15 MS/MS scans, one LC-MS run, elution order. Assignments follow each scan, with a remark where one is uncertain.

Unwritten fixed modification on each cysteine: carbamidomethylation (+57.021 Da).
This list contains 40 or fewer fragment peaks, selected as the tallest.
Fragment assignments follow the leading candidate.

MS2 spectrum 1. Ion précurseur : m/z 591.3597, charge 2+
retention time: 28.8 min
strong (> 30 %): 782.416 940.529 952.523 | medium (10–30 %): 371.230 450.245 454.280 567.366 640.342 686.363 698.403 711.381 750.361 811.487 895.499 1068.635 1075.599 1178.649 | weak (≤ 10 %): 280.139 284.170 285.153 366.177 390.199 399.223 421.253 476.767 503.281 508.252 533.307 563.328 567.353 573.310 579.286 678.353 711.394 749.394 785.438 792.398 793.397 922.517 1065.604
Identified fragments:
- y2 +HK, 284.17
- y4 +GI, 454.28
- y5 +I, 567.37
- y6 +M, 698.40
- y7 +I, 811.49
- y8 +E, 940.53
- y9 +K, 1068.64
- b3 +LKE, 371.23
- y8-H2O, 922.52
- IGIH internal, 421.25
Best hit: LKEIMIGIHK
ID confidence: near certain, 99%
Another precursor seems to contribute: NIGIAAHIDAGK [z=2] - y4 390.20, y5 503.28, y6 640.34, y7 711.38, y8 782.42, y9 895.50, y10 952.52, y11 1065.60

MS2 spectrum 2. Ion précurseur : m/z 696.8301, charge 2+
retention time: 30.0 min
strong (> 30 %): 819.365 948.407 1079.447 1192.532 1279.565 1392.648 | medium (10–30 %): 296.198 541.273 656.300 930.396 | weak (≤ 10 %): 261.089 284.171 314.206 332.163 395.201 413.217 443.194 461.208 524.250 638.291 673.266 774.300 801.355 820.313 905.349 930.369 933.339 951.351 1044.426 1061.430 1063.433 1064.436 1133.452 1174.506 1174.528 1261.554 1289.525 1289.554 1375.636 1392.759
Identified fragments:
- y2 +HK, 284.17
- y3 +E, 413.22
- y4 +Q, 541.27
- y5 +D, 656.30
- y6 +Y, 819.37
- y7 +E, 948.41
- y8 +M, 1079.45
- y9 +L, 1192.53
- y10 +S, 1279.57
- b3 +ISL, 314.21
- y3-H2O, 395.20
- y4-NH3, 524.25
- y5-H2O, 638.29
- y6-H2O, 801.36
- y7-H2O, 930.40
- y8-H2O, 1061.43
- y9-H2O, 1174.53
- y10-H2O, 1261.55
- b3-H2O, 296.20
- parent, 1392.65
- ME internal, 261.09
- SLM internal, 332.16
- SLME internal, 461.21
Best hit: ISLMEYDQEHK
ID confidence: near certain, 99%

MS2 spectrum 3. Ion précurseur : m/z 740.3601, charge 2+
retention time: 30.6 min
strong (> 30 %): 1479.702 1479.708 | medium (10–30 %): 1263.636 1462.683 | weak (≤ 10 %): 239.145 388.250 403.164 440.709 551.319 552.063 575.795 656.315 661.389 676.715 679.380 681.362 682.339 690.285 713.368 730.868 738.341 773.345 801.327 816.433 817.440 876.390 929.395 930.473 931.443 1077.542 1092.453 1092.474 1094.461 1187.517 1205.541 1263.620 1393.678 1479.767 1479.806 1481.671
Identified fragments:
- y3 +IQK, 388.25
- y4 +Y, 551.32
- y5 +Q, 679.38
- y6 +H, 816.43
- y7 +N, 930.47
- y8 +F, 1077.54
- y9 +W, 1263.62
- b3 +SEW, 403.16
- b6 +FNH, 801.33
- b7 +Q, 929.40
- b8 +Y, 1092.45
- b9 +I, 1205.54
- b9-H2O, 1187.52
- parent, 1479.70
Best hit: SEWFNHQYIQK
ID confidence: near certain, 99%

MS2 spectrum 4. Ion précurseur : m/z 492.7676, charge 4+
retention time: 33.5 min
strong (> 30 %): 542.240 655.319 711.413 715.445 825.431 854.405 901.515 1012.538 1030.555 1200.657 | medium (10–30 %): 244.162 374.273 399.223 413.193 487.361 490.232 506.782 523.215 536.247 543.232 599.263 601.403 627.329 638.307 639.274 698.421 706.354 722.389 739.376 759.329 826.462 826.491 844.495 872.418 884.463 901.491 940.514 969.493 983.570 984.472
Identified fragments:
- y3 +VKK, 374.27
- y4 +L, 487.36
- y5 +N, 601.40
- y6 +N, 715.45
- y7 +E, 844.50
- y8 +G, 901.52
- y9 +E, 1030.56
- y11 +GI, 1200.66
- b3 +FQH, 413.19
- b4 +E, 542.24
- b5 +L, 655.32
- b7 +IG, 825.43
- y6-NH3, 698.42
- y9-H2O, 1012.54
- y9-H2O(2+), 506.78
- a5, 627.33
Best hit: FQHELIGIEGENNLVKK
ID confidence: near certain, 99%

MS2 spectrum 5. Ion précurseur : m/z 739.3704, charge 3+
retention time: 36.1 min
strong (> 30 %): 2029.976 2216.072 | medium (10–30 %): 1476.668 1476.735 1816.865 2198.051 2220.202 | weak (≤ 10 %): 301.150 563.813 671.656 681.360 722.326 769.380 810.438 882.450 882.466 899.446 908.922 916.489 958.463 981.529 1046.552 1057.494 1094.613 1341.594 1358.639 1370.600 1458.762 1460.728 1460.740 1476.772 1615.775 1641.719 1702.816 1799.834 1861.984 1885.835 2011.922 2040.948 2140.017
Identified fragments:
- y12, 1358.64
- y14 +KE, 1615.78
- y15 +S, 1702.82
- y16 +N, 1816.87
- y16(2+), 908.92
- y17(2+) +V, 958.46
- y18 +N, 2029.98
- b3 +SVN, 301.15
- b12, 1370.60
- b15 +AAE, 1641.72
- b17 +LM, 1885.84
- y12-NH3, 1341.59
- y16-NH3, 1799.83
- y18-H2O, 2011.92
- parent, 2216.07
Best hit: SVNVNSKEEMDHAAELMIAK
ID confidence: very likely, 90%

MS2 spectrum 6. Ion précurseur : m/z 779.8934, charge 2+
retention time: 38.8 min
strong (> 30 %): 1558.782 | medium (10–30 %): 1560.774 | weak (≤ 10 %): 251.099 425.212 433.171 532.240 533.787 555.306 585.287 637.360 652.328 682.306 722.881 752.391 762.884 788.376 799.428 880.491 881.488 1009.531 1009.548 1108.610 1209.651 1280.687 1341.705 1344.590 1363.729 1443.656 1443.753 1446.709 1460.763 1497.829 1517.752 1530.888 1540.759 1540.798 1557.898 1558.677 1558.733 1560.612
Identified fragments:
- y3 +SYR, 425.21
- y5 +LV, 637.36
- y6 +D, 752.39
- y7 +K, 880.49
- y8 +E, 1009.53
- y9 +V, 1108.61
- y10 +T, 1209.65
- y11 +A, 1280.69
- y12 +Y, 1443.75
- b4-H2O, 433.17
- b5-H2O, 532.24
- a2, 251.10
- parent, 1558.78
- y7 13C, 881.49
Best hit: DYATVEKDLVSYR
ID confidence: near certain, 99%

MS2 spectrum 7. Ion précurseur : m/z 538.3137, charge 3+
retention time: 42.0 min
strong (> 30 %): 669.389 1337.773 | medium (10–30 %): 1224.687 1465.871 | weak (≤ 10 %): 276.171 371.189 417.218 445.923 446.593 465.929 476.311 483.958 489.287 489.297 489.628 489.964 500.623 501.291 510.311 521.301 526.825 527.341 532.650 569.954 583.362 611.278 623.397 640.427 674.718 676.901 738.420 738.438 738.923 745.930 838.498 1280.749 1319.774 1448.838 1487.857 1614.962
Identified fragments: no assignments
Best hit: not identified

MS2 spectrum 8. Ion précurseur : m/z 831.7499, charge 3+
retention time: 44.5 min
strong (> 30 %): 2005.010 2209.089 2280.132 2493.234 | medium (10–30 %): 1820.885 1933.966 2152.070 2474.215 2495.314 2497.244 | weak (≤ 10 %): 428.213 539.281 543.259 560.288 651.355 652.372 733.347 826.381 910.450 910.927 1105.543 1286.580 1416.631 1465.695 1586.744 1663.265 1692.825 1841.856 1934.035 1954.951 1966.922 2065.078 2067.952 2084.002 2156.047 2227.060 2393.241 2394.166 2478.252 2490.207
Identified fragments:
- y13, 1465.70
- y13(2+), 733.35
- y15 +NL, 1692.83
- y16 +Q, 1820.89
- y17 +I, 1933.97
- y18 +A, 2005.01
- y19 +F, 2152.07
- y20 +G, 2209.09
- y21 +A, 2280.13
- y22 +N, 2394.17
- b6, 560.29
- b6-NH3, 543.26
- parent, 2493.23
Best hit: VNAGFAIQNLGPKLDYTGNEESR
ID confidence: very likely, 90%

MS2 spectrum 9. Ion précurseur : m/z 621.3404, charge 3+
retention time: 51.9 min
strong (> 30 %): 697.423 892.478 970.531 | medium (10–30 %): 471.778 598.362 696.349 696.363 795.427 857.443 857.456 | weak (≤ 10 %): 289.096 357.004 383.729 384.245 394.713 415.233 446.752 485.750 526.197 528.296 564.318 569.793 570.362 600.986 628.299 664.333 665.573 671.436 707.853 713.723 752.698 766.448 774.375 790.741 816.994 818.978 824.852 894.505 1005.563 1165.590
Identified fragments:
- y6, 696.35
- y7 +V, 795.43
- y8 +P, 892.48
- y9 +L, 1005.56
- y10 +C, 1165.59
- b6, 598.36
- b7 +V, 697.42
- b8 +C, 857.46
- b9 +L, 970.53
- a6, 570.36
Best hit: KGDIALVCLPVEYISGK
ID confidence: very likely, 90%

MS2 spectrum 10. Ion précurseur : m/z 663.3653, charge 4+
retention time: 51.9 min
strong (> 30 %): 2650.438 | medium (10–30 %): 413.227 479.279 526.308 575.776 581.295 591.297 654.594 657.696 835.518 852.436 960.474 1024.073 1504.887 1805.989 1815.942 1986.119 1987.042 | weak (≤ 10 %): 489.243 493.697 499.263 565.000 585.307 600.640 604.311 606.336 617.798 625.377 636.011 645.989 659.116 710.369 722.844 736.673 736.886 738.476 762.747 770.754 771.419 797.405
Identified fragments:
- y3 +HTR, 413.23
- y4 +I, 526.31
- y5 +V, 625.38
- y6 +I, 738.48
- y7 +P, 835.52
- y13, 1504.89
- y15 +DW, 1805.99
- y17(2+) +QI, 1024.07
- b5, 604.31
- b8 +QID, 960.47
- b15, 1815.94
- parent-NH3(4+), 659.12
- parent, 2650.44
Best hit: KAFEQQIDWAIEKDLPIVIHTR
ID confidence: very likely, 90%

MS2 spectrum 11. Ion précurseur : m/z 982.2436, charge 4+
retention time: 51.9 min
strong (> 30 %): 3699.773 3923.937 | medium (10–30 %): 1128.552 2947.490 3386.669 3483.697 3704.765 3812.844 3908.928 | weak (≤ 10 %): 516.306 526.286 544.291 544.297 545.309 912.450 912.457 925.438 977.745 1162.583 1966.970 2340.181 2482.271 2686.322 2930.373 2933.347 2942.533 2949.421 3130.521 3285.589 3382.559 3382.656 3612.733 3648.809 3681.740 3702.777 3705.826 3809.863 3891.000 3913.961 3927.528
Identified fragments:
- y16(2+), 912.45
- y29, 3285.59
- y30 +P, 3382.66
- y31 +T, 3483.70
- y32 +E, 3612.73
- y33 +S, 3699.77
- y34 +L, 3812.84
- b5, 544.30
- y33-H2O, 3681.74
- b5-H2O, 526.29
- b24-H2O, 2686.32
- a5, 516.31
- parent-H2O(4+), 977.75
Best hit: ILSETPGVVVMDDVKNNQYPMPLYSEGKDEVFVGR
ID confidence: toss-up, 60%
Competing matches: other (toss-up, 40%)

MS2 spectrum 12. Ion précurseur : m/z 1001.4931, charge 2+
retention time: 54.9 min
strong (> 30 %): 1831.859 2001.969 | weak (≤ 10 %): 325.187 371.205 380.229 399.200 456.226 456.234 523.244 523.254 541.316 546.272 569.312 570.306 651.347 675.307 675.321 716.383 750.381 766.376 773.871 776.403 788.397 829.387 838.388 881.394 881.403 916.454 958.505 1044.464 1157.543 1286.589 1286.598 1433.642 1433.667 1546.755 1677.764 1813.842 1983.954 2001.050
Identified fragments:
- y4, 523.25
- y5 +K, 651.35
- y6 +D, 766.38
- y7 +D, 881.40
- y8 +Y, 1044.46
- y9 +I, 1157.54
- y10 +E, 1286.59
- y11 +F, 1433.67
- y12 +I, 1546.76
- y12(2+), 773.87
- y13 +M, 1677.76
- y15 +PG, 1831.86
- b4, 325.19
- b5 +M, 456.23
- b6 +I, 569.31
- b7 +F, 716.38
- b9 +EI, 958.51
- y15-H2O, 1813.84
- a6, 541.32
- parent, 2001.97
- PGMIF internal, 546.27
- PGMIFE internal, 675.32
Best hit: GLPGMIFEIYDDKDNFK
ID confidence: near certain, 99%

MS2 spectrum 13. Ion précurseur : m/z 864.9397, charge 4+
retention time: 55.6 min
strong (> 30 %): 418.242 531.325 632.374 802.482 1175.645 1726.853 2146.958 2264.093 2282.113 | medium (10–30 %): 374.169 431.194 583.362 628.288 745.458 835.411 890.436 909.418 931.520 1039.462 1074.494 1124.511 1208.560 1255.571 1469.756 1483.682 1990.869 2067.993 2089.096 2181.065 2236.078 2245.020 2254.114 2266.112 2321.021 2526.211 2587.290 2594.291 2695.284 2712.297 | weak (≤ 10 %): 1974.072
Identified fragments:
- y4, 418.24
- y5 +L, 531.33
- y6 +T, 632.37
- y7 +I, 745.46
- y8 +G, 802.48
- y9 +E, 931.52
- y11 +PF, 1175.65
- y19, 1974.07
- y20 +D, 2089.10
- b8, 835.41
- b12, 1255.57
- b12(2+), 628.29
- b14 +ID, 1483.68
- b20, 2067.99
- b21 +L, 2181.07
- b22 +T, 2282.11
- b24 +PF, 2526.21
- b26 +EG, 2712.30
- b22-H2O, 2264.09
- b26-NH3, 2695.28
- a22, 2254.11
- PFE internal, 374.17
- PFEG internal, 431.19
Best hit: GGNENIHLYAADIDGGNLKDLTPFEGITLGSVR
ID confidence: very likely, 90%

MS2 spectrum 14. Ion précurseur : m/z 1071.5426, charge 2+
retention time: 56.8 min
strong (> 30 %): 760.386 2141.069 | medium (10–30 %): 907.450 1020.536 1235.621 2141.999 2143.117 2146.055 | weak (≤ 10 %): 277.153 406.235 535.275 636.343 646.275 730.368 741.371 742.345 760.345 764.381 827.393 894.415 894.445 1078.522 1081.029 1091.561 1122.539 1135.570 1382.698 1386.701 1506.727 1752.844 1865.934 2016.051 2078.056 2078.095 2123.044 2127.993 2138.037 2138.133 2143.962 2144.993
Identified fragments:
- y4, 406.24
- y5 +E, 535.28
- y7 +PQ, 760.39
- y8 +F, 907.45
- y9 +L, 1020.54
- y10 +D, 1135.57
- y13 +EEL, 1506.73
- y14(2+) +M(ox), 827.39
- y15 +V, 1752.84
- y16 +L, 1865.93
- b2 +IY, 277.15
- b5 +LVM(ox), 636.34
- b7 +EE, 894.42
- b9 +LD, 1122.54
- b10 +L, 1235.62
- b11 +F, 1382.70
Best hit: IYLVM(ox)EELDLFPQEATSK
ID confidence: near certain, 99%

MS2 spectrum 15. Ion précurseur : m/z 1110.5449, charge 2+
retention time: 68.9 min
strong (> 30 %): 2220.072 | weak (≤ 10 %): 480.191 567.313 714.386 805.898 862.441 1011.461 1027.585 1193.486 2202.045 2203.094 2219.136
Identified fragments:
- y5, 567.31
- y6 +F, 714.39
- y9 +SLI, 1027.59
- y14(2+), 805.90
- y15(2+) +I, 862.44
- b10, 1193.49
- parent, 2220.07
Best hit: DFSFIAEDHMSLIFGYLSK
ID confidence: very likely, 90%

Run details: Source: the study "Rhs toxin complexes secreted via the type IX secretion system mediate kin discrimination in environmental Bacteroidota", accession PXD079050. The analysed material came from Chryseobacterium nematophagum. The sample: material: culture supernatant (secreted proteins); time: overnight culture; extract: TCA precipitation. The peptides result from digestion with trypsin. The measurements were made on timsTOF HT.